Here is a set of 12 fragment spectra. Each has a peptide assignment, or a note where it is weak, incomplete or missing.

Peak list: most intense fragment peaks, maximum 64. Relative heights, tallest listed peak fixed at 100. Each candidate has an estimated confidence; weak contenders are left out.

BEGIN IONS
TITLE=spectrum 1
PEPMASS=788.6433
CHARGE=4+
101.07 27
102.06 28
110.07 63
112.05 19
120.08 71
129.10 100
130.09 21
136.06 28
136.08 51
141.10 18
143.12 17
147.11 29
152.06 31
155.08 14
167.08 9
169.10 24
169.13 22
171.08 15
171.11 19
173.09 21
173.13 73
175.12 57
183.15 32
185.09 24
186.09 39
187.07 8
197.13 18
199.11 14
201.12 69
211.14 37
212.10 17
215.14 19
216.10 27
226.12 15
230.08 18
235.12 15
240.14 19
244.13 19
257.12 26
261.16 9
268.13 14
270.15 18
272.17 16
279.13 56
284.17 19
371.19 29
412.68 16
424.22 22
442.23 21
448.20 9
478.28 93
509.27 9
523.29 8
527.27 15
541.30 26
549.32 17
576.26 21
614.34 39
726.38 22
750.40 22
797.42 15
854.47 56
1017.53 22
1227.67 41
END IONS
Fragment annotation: immonium Q (101.07), immonium H (110.07), y1-H2O (129.10), y1-NH3 (130.09), immonium Y (136.08), internal-AP-CO (141.10), internal-AV-CO (143.12), y1 (147.11), internal-TA-H2O (155.08), internal-AP (169.10), internal-AV (171.11), internal-TA (173.09), a2 (173.13), internal-PI-CO (183.15), internal-NA (186.09), internal-LT-H2O (197.13), b2 (201.12), internal-PI (211.14), internal-LT (215.14), internal-SQ (216.10), internal-QP (226.12), internal-PH (235.12), internal-AAP (240.14), internal-NAA (257.12), b3-H3PO4 (270.15), y2 (284.17), b4-H3PO4 (371.19), b5-H3PO4 (442.23), y4 (478.28), y9++ (509.27), b6-H3PO4 (541.30), y5 (549.32), y11++ (614.34), b8-H3PO4 (726.38), b9-H3PO4 (797.42), y8 (854.47), y9 (1017.53), y11 (1227.67)
Match: SLS[Phospho]TAVNAAANAASSLTVSQPIYPHAAPPHK
Est. probability: 55%
Alternatives: SLST[Phospho]AVNAAANAASSLTVSQPIYPHAAPPHK, 25%
These differ only in where the modification sits.
Observed mass: 3150.544 Da

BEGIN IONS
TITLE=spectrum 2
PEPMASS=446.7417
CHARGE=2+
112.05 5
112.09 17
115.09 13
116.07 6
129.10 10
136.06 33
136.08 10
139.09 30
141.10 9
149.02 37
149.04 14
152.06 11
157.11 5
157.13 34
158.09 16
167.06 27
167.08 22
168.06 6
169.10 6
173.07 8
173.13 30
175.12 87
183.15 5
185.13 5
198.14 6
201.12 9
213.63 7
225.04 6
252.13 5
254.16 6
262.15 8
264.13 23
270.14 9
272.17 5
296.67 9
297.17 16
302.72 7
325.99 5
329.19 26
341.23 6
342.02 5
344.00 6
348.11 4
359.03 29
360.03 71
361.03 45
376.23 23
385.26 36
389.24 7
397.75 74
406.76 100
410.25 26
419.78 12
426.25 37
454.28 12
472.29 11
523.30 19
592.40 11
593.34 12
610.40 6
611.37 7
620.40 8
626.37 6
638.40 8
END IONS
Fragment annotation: immonium R-NH3 (112.09), y1-H2O (157.11), a2 (157.13), y1-NH3 (158.09), y1 (175.12), b2 (185.13), b5-H3PO4++ (254.16), b3 (341.23), y3 (385.26), prec-H3PO4++ (397.75), b4-H3PO4 (410.25), y4-H3PO4 (454.28), b6-H3PO4 (620.40)
Match: AIRS[Phospho]PLR
Est. probability: 60%
Alternatives: none
Observed mass: 891.469 Da

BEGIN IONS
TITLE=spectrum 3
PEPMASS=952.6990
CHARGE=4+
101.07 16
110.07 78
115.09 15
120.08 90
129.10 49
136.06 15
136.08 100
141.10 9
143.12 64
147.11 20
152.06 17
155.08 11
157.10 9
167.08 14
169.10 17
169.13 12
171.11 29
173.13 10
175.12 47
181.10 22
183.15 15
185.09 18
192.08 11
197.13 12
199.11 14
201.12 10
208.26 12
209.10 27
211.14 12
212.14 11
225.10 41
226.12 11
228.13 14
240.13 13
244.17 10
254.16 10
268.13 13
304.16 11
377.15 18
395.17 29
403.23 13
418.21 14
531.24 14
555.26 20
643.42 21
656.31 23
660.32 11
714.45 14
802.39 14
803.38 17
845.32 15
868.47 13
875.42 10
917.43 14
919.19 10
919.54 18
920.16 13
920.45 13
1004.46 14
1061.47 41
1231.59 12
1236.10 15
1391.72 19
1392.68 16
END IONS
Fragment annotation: immonium H (110.07), immonium F (120.08), immonium Y (136.08), internal-GL-CO (143.12), internal-PG (155.08), internal-PS-CO (157.10), internal-PS-H2O (167.08), internal-GL (171.11), y1 (175.12), internal-PT-H2O (181.10), internal-LP-CO (183.15), internal-PS (185.09), internal-PT (199.11), internal-LP (211.14), b2 (225.10), internal-GLG (228.13), y2 (304.16), b4-H3PO4 (395.17), y3 (418.21), y9++ (531.24), y4 (555.26), y5 (656.31), y15++ (802.39), y6 (803.38), b8-H2O (845.32), y7 (917.43), y8 (1004.46), y9 (1061.47), y11 (1231.59), y23++ (1236.10), y26++ (1391.72)
Match: HSST[Phospho]PSVSYPTLPSRPGLPYPSTSGLGSNFTHNER
Est. probability: 50%
Alternatives: HSS[Phospho]TPSVSYPTLPSRPGLPYPSTSGLGSNFTHNER, 25%; HSSTPS[Phospho]VSYPTLPSRPGLPYPSTSGLGSNFTHNER, 10%
These differ only in where the modification sits.
Observed mass: 3806.767 Da

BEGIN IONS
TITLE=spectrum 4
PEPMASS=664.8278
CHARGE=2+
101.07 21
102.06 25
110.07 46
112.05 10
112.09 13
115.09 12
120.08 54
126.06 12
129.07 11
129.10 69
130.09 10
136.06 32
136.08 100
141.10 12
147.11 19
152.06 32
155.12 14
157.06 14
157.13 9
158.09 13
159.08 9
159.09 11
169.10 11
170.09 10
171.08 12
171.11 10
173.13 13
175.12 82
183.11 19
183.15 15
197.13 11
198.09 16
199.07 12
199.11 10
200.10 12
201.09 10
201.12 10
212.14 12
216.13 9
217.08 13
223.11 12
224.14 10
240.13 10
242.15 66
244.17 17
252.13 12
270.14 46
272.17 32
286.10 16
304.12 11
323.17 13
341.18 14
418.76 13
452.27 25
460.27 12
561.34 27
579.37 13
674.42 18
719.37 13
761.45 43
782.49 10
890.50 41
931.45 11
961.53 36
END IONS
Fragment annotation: immonium E (102.06), immonium R-NH3 (112.09), b2-H3PO4 (157.06), y1-NH3 (158.09), y1 (175.12), b3-H3PO4 (270.14), b4-H3PO4 (341.18), y5 (561.34), y6 (674.42), y7 (761.45), y8 (890.50), y9 (961.53)
Match: SS[Phospho]LAESLSSVLR
Est. probability: 50%
Alternatives: S[Phospho]SLAESLSSVLR, 45%
These differ only in where the modification sits.
Observed mass: 1327.641 Da

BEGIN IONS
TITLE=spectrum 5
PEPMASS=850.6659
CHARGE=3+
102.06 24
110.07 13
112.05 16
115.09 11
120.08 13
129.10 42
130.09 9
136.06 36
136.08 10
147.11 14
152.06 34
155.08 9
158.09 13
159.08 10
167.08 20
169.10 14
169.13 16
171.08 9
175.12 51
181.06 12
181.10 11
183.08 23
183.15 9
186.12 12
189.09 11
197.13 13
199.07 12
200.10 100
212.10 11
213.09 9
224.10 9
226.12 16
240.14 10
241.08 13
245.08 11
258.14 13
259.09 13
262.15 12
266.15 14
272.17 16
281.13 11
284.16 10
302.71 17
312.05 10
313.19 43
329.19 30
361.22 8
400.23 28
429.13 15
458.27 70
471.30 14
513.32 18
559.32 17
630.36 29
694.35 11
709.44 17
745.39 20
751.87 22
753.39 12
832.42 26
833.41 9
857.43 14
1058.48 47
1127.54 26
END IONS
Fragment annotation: immonium E (102.06), y1-NH3 (158.09), y1 (175.12), b2-NH3 (183.08), b2 (200.10), y2 (262.15), internal-PVS-H2O (266.15), internal-PVS (284.16), b3 (313.19), y3 (361.22), y4 (458.27), y5 (559.32), y6 (630.36), y7 (745.39), y8 (832.42), y11-H3PO4 (1127.54)
Match: AQIIDS[Phospho]DEEDEPS[Phospho]ESDATPVSR
Est. probability: 95%
Alternatives: none
Calculated mass: 2548.9731 Da
Matched intensity: 39%
Bond coverage: 10 of 21
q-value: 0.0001
Observed mass: 2548.976 Da
Stretches of unproven order: A1-Q2, I4-E14

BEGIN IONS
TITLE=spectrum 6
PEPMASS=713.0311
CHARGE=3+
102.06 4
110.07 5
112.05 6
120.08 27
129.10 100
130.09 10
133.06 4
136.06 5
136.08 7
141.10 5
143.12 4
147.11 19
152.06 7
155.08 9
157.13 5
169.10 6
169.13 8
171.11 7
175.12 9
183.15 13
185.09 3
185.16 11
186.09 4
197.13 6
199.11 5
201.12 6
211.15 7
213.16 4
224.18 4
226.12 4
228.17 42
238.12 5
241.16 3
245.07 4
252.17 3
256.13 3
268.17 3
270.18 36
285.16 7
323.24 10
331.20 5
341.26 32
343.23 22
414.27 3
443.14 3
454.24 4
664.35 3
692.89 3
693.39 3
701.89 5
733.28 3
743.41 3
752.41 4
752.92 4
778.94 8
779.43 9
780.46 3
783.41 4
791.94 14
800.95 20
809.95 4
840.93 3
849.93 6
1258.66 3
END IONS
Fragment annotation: y1-H2O (129.10), y1-NH3 (130.09), y1 (147.11), b2-NH3 (211.15), internal-GPA (226.12), b2 (228.17), internal-PTG-H2O (238.12), internal-PTG (256.13), internal-APV (268.17), b5++ (270.18), b3-H2O (323.24), b3 (341.26), y3 (343.23), y4 (414.27), y17-H3PO4++ (849.93)
Match: VKIPTGPAATS[Phospho]RPVS[Phospho]TAPVK
Est. probability: 20%
Alternatives: VKIPTGPAATS[Phospho]RPVST[Phospho]APVK, 15%; VKIPT[Phospho]GPAATSRPVS[Phospho]TAPVK, 10%; VKIPTGPAAT[Phospho]SRPVS[Phospho]TAPVK, 10%
These differ only in where the modification sits.
Observed mass: 2136.071 Da

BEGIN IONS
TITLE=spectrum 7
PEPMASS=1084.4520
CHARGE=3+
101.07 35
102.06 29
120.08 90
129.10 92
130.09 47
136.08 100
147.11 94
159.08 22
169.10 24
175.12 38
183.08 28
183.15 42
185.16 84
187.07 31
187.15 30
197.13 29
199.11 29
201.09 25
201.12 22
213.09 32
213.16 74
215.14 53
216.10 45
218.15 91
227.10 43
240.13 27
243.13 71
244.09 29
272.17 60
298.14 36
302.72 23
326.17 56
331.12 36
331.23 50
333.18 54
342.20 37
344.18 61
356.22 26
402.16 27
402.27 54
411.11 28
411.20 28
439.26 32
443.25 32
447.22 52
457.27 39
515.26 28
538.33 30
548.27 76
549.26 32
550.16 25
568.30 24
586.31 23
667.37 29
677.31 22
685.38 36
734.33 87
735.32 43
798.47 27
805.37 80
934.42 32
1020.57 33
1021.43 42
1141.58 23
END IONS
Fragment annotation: immonium Q (101.07), immonium E (102.06), y1-H2O (129.10), y1-NH3 (130.09), immonium Y (136.08), y1 (147.11), a2 (185.16), b2 (213.16), internal-LET-H2O (326.17), internal-SQD (331.12), y3 (333.18), b3 (342.20), internal-LET (344.18), internal-LEL (356.22), internal-GETN (402.16), b4 (443.25), y4 (447.22), internal-LETL (457.27), b5-H2O (538.33), y5 (548.27), b6-H2O (667.37), y6 (677.31), b6 (685.38), y7 (734.33), b7 (798.47), y8 (805.37), y9 (934.42)
Match: VLETLELLSQDDGYQS[Phospho]DDESEAGETNGEK
Est. probability: 50%
Alternatives: VLETLELLS[Phospho]QDDGYQSDDESEAGETNGEK, 30%; VLETLELLSQDDGY[Phospho]QSDDESEAGETNGEK, 5%
These differ only in where the modification sits.
Observed mass: 3250.334 Da

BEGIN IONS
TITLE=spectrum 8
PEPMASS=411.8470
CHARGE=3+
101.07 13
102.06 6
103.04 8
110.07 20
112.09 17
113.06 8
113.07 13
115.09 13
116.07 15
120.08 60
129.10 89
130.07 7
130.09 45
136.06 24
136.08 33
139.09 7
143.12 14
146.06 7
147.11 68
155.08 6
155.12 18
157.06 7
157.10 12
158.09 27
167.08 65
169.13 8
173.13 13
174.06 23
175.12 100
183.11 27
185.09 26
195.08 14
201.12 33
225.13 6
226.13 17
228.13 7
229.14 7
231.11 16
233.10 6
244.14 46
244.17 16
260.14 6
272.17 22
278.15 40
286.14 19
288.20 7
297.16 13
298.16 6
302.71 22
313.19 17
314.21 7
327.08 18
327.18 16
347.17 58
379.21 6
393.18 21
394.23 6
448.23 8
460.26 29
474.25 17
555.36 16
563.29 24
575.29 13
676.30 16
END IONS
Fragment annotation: immonium R-NH3 (112.09), immonium F (120.08), y1-NH3 (158.09), y1 (175.12), b2-H2O (226.13), b2 (244.14), internal-DIG (286.14), b3-H3PO4 (327.18), y3 (347.17), y4 (460.26), b4-H3PO4 (474.25), y5 (575.29), b6-H3PO4 (676.30)
Match: RST[Phospho]FSDIGDR
Est. probability: 60%
Alternatives: RS[Phospho]TFSDIGDR, 20%; RSTFS[Phospho]DIGDR, 20%
These differ only in where the modification sits.
Observed mass: 1232.519 Da

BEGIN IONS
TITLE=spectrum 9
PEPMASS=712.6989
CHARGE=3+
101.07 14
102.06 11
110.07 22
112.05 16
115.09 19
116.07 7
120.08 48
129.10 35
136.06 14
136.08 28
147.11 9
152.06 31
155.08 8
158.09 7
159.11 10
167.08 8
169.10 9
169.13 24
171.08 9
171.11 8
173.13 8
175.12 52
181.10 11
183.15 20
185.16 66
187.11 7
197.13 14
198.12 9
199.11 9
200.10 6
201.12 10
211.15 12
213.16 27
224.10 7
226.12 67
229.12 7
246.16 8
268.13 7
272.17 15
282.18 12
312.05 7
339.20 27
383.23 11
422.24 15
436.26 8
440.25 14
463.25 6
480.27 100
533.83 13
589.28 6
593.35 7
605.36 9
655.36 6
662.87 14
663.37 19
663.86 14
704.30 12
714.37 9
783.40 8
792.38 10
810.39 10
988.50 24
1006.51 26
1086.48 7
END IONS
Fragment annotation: immonium Q (101.07), immonium H (110.07), y1-NH3 (158.09), y1 (175.12), a2 (185.16), b2 (213.16), y2 (246.16), b3-H2O (282.18), internal-LPQ (339.20), b4-H2O (383.23), internal-PLPQ (436.26), y4-NH3 (463.25), y4 (480.27), y13-H3PO4++ (714.37), y7-H2O (792.38), y7 (810.39), y9-H2O (988.50), y9 (1006.51)
Match: IVSTPLPQLT[Phospho]PVQSDPHAR
Est. probability: 70%
Alternatives: IVSTPLPQLTPVQS[Phospho]DPHAR, 15%
These differ only in where the modification sits.
Observed mass: 2135.075 Da

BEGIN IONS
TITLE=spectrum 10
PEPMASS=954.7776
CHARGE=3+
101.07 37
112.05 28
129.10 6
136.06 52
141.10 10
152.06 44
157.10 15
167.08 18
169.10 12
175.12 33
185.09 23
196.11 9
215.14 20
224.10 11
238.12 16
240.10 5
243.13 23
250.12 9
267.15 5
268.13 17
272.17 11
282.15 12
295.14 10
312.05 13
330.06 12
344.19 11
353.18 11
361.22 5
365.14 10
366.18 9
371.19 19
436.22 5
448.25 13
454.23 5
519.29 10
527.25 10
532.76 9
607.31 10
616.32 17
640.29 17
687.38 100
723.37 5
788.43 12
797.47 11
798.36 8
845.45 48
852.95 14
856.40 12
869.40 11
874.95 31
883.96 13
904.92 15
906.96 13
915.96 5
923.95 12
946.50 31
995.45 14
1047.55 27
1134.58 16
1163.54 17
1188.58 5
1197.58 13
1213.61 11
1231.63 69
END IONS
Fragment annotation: immonium Q (101.07), internal-PA-CO (141.10), internal-PS-CO (157.10), internal-PS-H2O (167.08), internal-PA (169.10), y1 (175.12), internal-PS (185.09), a2 (215.14), b2 (243.13), internal-PPS (282.15), y7++ (344.19), b3-H2O (353.18), y3 (361.22), b3 (371.19), y4 (448.25), internal-PPSAT (454.23), y5 (519.29), y13-H2O++ (607.31), y13++ (616.32), y7 (687.38), b7 (723.37), y8 (788.43), y9 (845.45), y10 (946.50), y11 (1047.55), y12 (1134.58), y27-H3PO4++ (1197.58), y13-H2O (1213.61), y13 (1231.63)
Match: IEQPPSATGESAAGS[Phospho]PAPSTTGTPAASSVR
Est. probability: 70%
Alternatives: IEQPPSATGES[Phospho]AAGSPAPSTTGTPAASSVR, 10%; IEQPPSAT[Phospho]GESAAGSPAPSTTGTPAASSVR, 5%
These differ only in where the modification sits.
Observed mass: 2861.311 Da

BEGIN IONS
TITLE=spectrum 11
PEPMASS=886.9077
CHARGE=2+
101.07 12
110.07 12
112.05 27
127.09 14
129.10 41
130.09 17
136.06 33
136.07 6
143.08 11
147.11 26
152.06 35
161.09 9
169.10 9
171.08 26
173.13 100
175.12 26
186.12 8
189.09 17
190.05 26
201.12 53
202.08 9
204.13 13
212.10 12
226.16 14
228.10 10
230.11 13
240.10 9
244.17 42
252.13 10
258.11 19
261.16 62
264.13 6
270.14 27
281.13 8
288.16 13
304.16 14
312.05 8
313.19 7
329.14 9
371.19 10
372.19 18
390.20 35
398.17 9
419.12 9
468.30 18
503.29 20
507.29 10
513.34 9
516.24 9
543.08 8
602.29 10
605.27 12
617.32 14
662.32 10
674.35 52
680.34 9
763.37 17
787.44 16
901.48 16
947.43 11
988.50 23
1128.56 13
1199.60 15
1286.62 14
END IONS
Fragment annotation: y1-H2O (129.10), y1-NH3 (130.09), y1 (147.11), internal-ST-CO (161.09), internal-ST-H2O (171.08), a2 (173.13), y2-H2O (186.12), internal-ST (189.09), b2 (201.12), internal-SN (202.08), y2 (204.13), y3 (261.16), b3-H2O (270.14), b3 (288.16), b4-H2O (371.19), y4-H2O (372.19), y4 (390.20), y5 (503.29), y12-NH3++ (605.27), y6 (617.32), y7 (674.35), y8 (787.44), y9 (901.48), y10 (988.50), y12-H3PO4 (1128.56), y13-H3PO4 (1199.60)
Match: SLSTSAS[Phospho]ASNLGNLEGGK
Est. probability: 95%
Alternatives: none
Calculated mass: 1771.7989 Da
Matched intensity: 55%
Bond coverage: 12 of 17
Observed mass: 1771.801 Da
Stretches of unproven order: S1-L2, T4-A8

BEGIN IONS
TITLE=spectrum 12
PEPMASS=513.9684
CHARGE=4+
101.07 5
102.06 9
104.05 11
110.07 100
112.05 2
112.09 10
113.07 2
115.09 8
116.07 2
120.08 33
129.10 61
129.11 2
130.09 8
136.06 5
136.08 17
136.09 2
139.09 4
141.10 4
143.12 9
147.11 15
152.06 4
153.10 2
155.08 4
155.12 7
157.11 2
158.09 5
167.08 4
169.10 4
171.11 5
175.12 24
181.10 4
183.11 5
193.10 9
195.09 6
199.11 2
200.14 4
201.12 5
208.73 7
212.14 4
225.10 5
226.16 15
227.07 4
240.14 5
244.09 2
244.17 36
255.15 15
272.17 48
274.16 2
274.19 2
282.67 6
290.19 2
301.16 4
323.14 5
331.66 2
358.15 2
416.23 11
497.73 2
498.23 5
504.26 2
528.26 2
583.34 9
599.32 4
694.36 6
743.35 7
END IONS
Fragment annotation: immonium M (104.05), immonium H (110.07), y1-H2O (129.10), y1-NH3 (130.09), y1 (147.11), b2-NH3 (183.11), b2 (200.14), y2-H2O (226.16), y2 (244.17), y9-CH4SO (743.35)
Match: KASVSHSS[Phospho]MGGHGGGM[Oxidation]GGMPK
Est. probability: 20%
Alternatives: KASVSHS[Phospho]SMGGHGGGM[Oxidation]GGMPK, 10%; KAS[Phospho]VSHSSMGGHGGGM[Oxidation]GGMPK, 10%; KAS[Phospho]VSHSSM[Oxidation]GGHGGGMGGMPK, 10%
These differ only in where the modification sits.
Observed mass: 2051.844 Da

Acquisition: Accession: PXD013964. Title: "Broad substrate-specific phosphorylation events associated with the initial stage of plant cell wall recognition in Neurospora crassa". The sample was prepared from Neurospora crassa. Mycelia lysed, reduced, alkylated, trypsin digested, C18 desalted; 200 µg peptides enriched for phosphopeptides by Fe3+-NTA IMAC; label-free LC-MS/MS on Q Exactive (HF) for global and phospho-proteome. The peptides result from digestion with trypsin.